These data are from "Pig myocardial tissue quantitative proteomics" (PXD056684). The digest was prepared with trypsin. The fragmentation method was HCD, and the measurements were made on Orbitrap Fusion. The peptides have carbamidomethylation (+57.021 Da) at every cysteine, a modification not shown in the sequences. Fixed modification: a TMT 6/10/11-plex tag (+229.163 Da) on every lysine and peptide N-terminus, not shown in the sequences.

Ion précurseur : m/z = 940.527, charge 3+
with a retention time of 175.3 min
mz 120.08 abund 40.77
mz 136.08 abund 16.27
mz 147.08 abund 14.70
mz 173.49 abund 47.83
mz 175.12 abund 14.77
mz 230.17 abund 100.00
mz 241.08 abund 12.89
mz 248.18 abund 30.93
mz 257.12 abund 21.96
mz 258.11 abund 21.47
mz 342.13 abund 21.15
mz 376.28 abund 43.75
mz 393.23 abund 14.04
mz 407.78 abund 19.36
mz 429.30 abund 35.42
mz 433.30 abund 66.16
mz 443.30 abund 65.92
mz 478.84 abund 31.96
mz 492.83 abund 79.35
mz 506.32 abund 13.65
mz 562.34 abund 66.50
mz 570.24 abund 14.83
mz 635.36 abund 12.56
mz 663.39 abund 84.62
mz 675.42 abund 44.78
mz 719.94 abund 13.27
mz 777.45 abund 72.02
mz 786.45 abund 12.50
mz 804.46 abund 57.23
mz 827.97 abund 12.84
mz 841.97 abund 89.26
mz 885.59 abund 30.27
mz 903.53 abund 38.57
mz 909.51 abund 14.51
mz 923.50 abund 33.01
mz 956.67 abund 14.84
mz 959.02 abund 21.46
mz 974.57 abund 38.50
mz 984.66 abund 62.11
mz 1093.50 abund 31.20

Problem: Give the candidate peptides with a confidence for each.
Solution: IKNAVPEDIDEYAVEIEGK [high, 99%]

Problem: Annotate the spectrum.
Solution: 136.08 is imm. Y, 230.17 is tag ion, 342.13 is PED internal, 376.28 is y1, 407.78 is b3²⁺, 433.30 is y2, 443.30 is b4²⁺, 492.83 is b5²⁺, 562.34 is y3, 570.24 is PEDID internal, 663.39 is b8²⁺, 675.42 is y4, 719.94 is b9²⁺, 777.45 is b10²⁺, 786.45 is y5-H2O, 804.46 is y5, 841.97 is b11²⁺, 885.59 is b4, 903.53 is y6, 923.50 is b12²⁺, 956.67 is a5, 959.02 is b13²⁺, 974.57 is y7, 984.66 is b5

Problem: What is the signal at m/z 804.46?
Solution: It is y5 at m/z 804.46: the last 5 residues (EIEGK), charge 1+.

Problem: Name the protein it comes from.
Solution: Titin (A0A480SN35), residues 6141 to 6159 (other genes whose proteins hold it: 18).

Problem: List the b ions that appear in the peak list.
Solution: b3, b4, b5, b8, b9, b10, b11, b12 and b13.

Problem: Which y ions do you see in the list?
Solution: y1, y2, y3, y4, y5, y6 and y7.